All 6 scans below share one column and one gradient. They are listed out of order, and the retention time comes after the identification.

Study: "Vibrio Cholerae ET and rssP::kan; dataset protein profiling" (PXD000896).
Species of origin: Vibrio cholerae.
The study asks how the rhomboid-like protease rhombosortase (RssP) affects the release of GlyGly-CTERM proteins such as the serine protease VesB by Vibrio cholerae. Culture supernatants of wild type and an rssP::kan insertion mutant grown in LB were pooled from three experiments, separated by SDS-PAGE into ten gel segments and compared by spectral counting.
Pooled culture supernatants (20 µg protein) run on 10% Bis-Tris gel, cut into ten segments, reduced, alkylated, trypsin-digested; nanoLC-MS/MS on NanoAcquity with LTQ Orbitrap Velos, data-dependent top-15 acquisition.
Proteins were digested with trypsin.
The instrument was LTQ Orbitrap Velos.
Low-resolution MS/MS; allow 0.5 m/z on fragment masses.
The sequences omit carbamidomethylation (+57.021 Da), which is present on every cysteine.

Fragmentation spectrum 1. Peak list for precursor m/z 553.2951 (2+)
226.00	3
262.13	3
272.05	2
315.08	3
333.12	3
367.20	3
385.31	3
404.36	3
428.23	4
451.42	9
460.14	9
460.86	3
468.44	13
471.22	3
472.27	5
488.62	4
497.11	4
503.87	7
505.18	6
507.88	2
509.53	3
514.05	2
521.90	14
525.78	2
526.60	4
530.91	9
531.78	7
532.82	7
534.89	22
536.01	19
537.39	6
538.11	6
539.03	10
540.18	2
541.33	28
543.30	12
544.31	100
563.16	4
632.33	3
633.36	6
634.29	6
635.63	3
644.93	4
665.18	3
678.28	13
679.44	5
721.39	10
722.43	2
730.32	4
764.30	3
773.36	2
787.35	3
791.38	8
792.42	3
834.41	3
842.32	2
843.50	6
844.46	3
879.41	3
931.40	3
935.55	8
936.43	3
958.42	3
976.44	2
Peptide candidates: {"AVTLSETAASR": 0.99}
Ion assignments: y2 at 262.13, y3 at 333.12, b4-H2O at 367.20, b4 at 385.31, y4 at 404.36, y9 2+ at 468.44, b5 at 472.27, y5 at 505.18, prec-H2O 2+ at 544.31, y7 at 721.39, y7 M+1 at 722.43, b8 at 773.36, y8 at 834.41, b9 at 844.46, b10 at 931.40, y9 at 935.55, y9 M+1 at 936.43
tR = 16.3 min

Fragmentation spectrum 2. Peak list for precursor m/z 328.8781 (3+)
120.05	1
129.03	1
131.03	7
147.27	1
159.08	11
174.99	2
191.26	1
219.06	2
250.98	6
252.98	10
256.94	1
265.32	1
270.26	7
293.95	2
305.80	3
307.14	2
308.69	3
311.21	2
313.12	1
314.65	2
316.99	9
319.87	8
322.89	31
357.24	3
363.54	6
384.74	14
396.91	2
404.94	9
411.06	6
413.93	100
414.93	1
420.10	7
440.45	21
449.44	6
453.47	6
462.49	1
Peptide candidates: {"SATIRVPLK": 0.99}
Ion assignments: b2 at 159.08, b6 2+ at 314.65, prec-H2O 3+ at 322.89, y3 at 357.24, y7-H2O 2+ at 404.94, y7 2+ at 413.93, y8-H2O 2+ at 440.45, y8 2+ at 449.44
tR = 17.1 min

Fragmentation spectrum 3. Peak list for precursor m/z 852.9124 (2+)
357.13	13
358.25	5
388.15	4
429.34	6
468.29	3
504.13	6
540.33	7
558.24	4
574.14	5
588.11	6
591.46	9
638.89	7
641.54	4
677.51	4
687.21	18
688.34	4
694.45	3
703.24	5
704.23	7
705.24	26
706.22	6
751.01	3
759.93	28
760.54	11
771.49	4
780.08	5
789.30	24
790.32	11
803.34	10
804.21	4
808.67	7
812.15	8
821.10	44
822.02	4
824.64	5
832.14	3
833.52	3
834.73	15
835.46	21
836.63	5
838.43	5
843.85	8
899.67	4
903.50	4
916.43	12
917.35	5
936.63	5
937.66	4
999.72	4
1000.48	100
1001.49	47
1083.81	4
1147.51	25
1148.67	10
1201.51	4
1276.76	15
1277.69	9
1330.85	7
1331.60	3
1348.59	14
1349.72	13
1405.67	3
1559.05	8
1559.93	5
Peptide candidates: {"VSLEEM[Oxidation]PNPTSM[Oxidation]PIK": 0.99}
Ion assignments: y3 at 357.13, b4 at 429.34, y4 at 504.13, b5-H2O at 540.33, b5 at 558.24, y5 at 591.46, y11 2+ at 638.89, b6-H2O at 687.21, b6-H2O M+1 at 688.34, b6 at 705.24, b6 M+1 at 706.22, y13 2+ at 759.93, y7-H2O at 771.49, y7 at 789.30, y7 M+1 at 790.32, y14 2+ at 803.34, prec-H2O 2+ at 843.85, y8 at 903.50, b8 at 916.43, b8 M+1 at 917.35, y9 at 1000.48, y9 M+1 at 1001.49, y10 at 1147.51, y10 M+1 at 1148.67, b11 at 1201.51, y11 at 1276.76, y11 M+1 at 1277.69, b12 at 1348.59, b12 M+1 at 1349.72, y12 at 1405.67
tR = 18.5 min

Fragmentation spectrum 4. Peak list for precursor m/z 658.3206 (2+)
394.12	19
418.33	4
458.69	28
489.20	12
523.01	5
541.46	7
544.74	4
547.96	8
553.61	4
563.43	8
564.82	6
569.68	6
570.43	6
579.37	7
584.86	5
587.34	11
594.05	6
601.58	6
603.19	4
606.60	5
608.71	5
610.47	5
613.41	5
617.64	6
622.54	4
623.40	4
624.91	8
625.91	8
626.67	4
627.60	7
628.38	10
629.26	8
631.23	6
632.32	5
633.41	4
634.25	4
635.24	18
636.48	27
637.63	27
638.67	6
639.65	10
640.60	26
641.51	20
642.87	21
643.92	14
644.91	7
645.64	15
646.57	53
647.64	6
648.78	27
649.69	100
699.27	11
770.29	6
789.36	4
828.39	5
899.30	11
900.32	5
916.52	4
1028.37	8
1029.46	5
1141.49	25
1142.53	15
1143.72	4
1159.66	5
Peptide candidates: {"AAQEEAARANER": 0.99}
Ion assignments: y7 2+ at 394.12, y3 at 418.33, y8 2+ at 458.69, y4 at 489.20, y10 2+ at 587.34, y5-NH3 at 628.38, prec-H2O 2+ at 649.69, y6-NH3 at 699.27, y7-NH3 at 770.29, y8 at 916.52, y9-NH3 at 1028.37, y9-NH3 M+1 at 1029.46, b11 at 1141.49, b11 M+1 at 1142.53
tR = 12.1 min

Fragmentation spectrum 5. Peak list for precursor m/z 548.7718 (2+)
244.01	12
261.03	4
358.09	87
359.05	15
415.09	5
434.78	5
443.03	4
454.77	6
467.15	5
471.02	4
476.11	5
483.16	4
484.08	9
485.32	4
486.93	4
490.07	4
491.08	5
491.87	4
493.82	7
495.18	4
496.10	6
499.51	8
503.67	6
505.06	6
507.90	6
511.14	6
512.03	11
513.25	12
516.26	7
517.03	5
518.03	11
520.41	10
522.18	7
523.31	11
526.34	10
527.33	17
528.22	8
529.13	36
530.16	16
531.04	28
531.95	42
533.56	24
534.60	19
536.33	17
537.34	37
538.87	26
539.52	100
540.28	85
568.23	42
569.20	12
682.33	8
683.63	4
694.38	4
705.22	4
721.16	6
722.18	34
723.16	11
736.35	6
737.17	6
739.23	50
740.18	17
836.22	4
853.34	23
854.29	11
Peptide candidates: {"DQNGNPLPGGK": 0.99}
Ion assignments: b2 at 244.01, y3 at 261.03, y4 or b3 at 358.09, b4 at 415.09, b5-H2O at 511.14, b5-NH3 at 512.03, b5 at 529.13, b5 M+1 at 530.16, prec-H2O 2+ at 539.52, y6 at 568.23, y6 M+1 at 569.20, y7 at 682.33, b7-NH3 at 722.18, b7-NH3 M+1 at 723.16, y8 or b7 at 739.23, b8 at 836.22, y9 at 853.34, y9 M+1 at 854.29
tR = 14.8 min

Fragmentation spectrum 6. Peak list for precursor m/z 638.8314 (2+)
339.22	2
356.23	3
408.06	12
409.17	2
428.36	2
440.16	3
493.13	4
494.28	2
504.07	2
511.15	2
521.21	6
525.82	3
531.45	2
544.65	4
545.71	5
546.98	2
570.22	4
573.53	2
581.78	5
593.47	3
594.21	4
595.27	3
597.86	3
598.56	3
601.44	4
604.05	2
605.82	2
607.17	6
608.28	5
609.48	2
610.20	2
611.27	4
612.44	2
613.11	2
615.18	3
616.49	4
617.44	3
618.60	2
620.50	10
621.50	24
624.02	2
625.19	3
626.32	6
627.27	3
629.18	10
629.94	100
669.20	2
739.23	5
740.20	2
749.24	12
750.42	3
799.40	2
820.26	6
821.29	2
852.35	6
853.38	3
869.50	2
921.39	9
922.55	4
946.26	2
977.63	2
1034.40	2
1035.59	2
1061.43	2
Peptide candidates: {"QNLTADLLNM[Oxidation]K": 0.99}
Ion assignments: b3 at 356.23, y3 at 408.06, y3 M+1 at 409.17, b4-NH3 at 440.16, b5-NH3 at 511.15, y4 at 521.21, a6 at 615.18, b6-H2O at 625.19, prec-H2O 2+ at 629.94, b7-NH3 at 739.23, b7-NH3 M+1 at 740.20, y6 at 749.24, y6 M+1 at 750.42, y7 at 820.26, y7 M+1 at 821.29, b8-NH3 at 852.35, b8-NH3 M+1 at 853.38, y8 at 921.39, y8 M+1 at 922.55, y9 at 1034.40
tR = 20.7 min